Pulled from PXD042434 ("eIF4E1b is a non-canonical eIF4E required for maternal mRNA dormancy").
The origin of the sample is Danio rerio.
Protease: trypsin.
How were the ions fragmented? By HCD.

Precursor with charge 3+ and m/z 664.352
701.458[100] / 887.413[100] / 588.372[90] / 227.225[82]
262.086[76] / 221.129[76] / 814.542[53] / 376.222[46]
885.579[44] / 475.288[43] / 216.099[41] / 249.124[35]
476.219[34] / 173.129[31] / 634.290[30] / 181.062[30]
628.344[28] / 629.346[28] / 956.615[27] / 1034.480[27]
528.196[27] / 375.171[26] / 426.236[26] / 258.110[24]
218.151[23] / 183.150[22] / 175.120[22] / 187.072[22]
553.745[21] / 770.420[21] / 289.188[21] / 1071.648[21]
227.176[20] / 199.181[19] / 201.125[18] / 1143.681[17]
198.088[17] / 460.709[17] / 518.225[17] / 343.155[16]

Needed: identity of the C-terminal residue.
K = lysine.

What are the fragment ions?
218.151: y2 +AK | 289.188: y3 +A | 376.222: y4 +S | 475.288: y5 +V | 588.372: y6 +I | 701.458: y7 +L | 814.542: y8 +L | 885.579: y9 +A | 956.615: y10 +A | 1071.648: y11 +D | 262.086: b2 +NM[Oxidation] | 375.171: b3 +I | 476.219: b4 +T | 634.290: b6 +GT | 201.125: y2-NH3 | 198.088: b2-CH4SO | 187.072: internal AD | 199.181: internal LL-CO | 216.099: internal SQ | 227.176: internal LL | 258.110: internal ADA

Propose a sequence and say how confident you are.
1. NM[Oxidation]ITGTSQADAALLIVSAAK [90%]